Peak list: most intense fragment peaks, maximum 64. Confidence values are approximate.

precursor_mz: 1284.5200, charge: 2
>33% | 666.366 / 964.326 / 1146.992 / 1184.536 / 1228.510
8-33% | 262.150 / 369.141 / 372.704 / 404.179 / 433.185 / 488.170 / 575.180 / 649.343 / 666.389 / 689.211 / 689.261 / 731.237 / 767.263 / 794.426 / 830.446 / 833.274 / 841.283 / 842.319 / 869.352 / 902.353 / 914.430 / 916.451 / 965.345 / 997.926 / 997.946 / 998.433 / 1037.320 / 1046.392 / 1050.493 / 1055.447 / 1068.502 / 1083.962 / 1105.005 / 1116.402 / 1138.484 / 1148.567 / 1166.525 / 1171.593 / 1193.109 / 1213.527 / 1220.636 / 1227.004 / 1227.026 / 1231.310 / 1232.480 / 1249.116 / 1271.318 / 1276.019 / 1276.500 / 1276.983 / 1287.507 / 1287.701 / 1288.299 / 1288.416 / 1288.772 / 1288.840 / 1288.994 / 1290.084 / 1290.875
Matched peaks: 262.150 is y2+ +SR, 666.366 is y6+, 794.426 is y7+ +Q, 1068.502 is y9+ +C[Carbamidomethyl]N, 1146.992 is y20++, 1227.004 is y21++ +C[Carbamidomethyl], 575.180 is b5+, 964.326 is b9+, 649.343 is y6-NH3+, 1050.493 is y9-H2O+, 1138.484 is y20-NH3++, 731.237 is b7-H2O+, 1276.019 is prec-NH3++
Suggested sequence: DC[Carbamidomethyl]PSDSSQSVC[Carbamidomethyl]YNC[Carbamidomethyl]NQPGHISR
How sure: low, 45%
Alternative assignments: DC[Carbamidomethyl]PSDSSQSVC[Carbamidomethyl]YNC[Carbamidomethyl]NQPGHLSR - low, 45%

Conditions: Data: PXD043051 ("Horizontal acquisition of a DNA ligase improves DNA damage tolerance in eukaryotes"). The sample was obtained from Adineta vaga. Conditions of this sample: material: whole animal soluble protein extract. Proteolysis was carried out with trypsin. Mass spectrometer used: timsTOF Pro.